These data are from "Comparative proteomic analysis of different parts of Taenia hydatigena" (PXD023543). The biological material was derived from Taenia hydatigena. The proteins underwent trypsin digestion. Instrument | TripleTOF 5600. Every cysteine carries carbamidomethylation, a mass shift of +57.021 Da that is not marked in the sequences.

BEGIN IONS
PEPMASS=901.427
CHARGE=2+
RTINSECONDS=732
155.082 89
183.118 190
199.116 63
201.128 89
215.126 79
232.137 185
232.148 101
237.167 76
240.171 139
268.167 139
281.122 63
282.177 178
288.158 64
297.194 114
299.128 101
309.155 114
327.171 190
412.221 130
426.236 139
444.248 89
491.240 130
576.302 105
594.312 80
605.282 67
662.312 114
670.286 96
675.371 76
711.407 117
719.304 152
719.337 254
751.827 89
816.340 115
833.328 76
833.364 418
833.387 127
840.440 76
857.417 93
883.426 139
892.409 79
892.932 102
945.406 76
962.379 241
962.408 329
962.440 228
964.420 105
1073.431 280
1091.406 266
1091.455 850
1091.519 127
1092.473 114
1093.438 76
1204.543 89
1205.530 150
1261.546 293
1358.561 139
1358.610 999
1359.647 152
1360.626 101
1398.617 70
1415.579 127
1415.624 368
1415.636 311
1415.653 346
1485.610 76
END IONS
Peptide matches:
1. VTVSGPGIEENGGNCVGR, probability 99%
Theoretical neutral mass: 1800.8425 Da; Backbone bonds with an ion: 13 of 17; Measured neutral mass: 1800.839 Da
Annotation:
ion	m/z
y2	232.137
y4	491.240
y5	605.282
y6	662.312
y7	719.337
y8	833.364
y9	962.408
y10	1091.455
y11	1204.543
y12	1261.546
y13	1358.610
y14	1415.636
y15^2	751.827
b5	444.248
b8	711.407
b9	840.440
y8-NH3	816.340
y10-H2O	1073.431
y14-NH3	1398.617
y15-NH3	1485.610
b3-H2O	282.177
b5-H2O	426.236
parent-H2O^2	892.409
parent-NH3^2	892.932
internal GP	155.082
internal PGI	268.167
internal TVS	288.158